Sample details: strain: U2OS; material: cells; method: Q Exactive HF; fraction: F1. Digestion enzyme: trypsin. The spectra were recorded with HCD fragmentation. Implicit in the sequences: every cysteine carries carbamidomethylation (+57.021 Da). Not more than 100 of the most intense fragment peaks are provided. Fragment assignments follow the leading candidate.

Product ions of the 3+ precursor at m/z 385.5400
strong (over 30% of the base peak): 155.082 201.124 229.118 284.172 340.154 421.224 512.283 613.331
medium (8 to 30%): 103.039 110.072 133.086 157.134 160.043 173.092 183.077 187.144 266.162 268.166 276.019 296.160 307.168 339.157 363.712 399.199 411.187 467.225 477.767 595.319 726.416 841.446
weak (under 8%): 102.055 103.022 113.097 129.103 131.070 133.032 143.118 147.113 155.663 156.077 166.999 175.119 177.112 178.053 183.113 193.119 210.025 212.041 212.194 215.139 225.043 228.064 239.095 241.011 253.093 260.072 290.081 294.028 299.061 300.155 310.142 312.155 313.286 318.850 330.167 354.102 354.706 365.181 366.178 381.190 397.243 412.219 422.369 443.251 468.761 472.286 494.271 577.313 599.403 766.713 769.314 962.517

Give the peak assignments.
mz,ion
102.055,a1
110.072,Imm-H
129.103,y1-H2O
147.113,y1
173.092,a2
183.077,b2-H2O
187.144,internal IT-CO
201.124,internal IN(deam)-CO
215.139,internal IT
229.118,internal IN(deam)
253.093,internal DH
266.162,y2-H2O
284.172,y2
296.160,b3-H2O
300.155,internal AIN(deam)
307.168,y5++
312.155,internal N(deam)IT-H2O
318.850,y8+++
330.167,internal N(deam)IT
354.706,y6-H2O++
363.712,y6++
366.178,internal LDH
381.190,y3-H2O
399.199,y3
411.187,b4-H2O
412.219,y7-H2O++
421.224,y7++
443.251,internal IN(deam)IT
467.225,internal TLDH
468.761,y8-H2O++
477.767,y8++
494.271,y4-H2O
512.283,y4
595.319,y5-H2O
613.331,y5
726.416,y6
841.446,y7

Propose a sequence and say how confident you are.
EAIN(deam)ITLDHK
Est. probability: 0.99